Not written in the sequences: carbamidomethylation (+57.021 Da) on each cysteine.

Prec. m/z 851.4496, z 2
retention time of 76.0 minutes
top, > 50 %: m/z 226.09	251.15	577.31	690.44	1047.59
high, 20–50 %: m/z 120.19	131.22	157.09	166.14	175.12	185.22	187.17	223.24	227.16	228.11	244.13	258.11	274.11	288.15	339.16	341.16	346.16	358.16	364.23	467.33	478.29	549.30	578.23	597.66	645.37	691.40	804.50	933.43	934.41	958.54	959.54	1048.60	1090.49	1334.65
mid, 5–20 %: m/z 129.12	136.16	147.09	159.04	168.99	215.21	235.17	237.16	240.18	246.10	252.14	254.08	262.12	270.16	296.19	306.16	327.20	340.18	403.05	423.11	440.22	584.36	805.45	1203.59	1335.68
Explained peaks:
166.14: y1 +F
237.16: y2 +A
251.15: b2 +HL
364.23: b3 +L
478.29: b4 +N
577.31: b5 +V
690.44: b6 +I
804.50: b7 +N
933.43: b8 +E
467.33: b8 2+
1047.59: b9 +N
346.16: b3-H2O
1334.65: b12-H2O
223.24: a2
120.19: Imm-F
578.23: b5 13C
691.40: b6 13C
805.45: b7 13C
1048.60: b9 13C
Interpretation: HLLNVINENFGTLAF - high
Modifications: none; Chemical formula: C79H120N20O22; Theoretical neutral mass: 1700.8886 Da; Precursor error: -2.3 ppm; Intensity explained: 44%; Organism: Homo sapiens; Cleavage: one end was not made by the enzyme; Residues whose order the peaks leave open: H1-L2, F10-L13

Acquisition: Derived from Homo sapiens. The sample: run type: fraction series; strain: HCCLM3; material: cultured cells; health: hepatocellular carcinoma; medium: DMEM with 10% fetal bovine serum; extract: whole-cell lysate tryptic peptides, high-pH reversed-phase fractionated; fraction: 1. Proteolysis: trypsin. Which instrument and fragmentation? Q Exactive HF and HCD. MS2 resolution: low (0.5 m/z tolerance).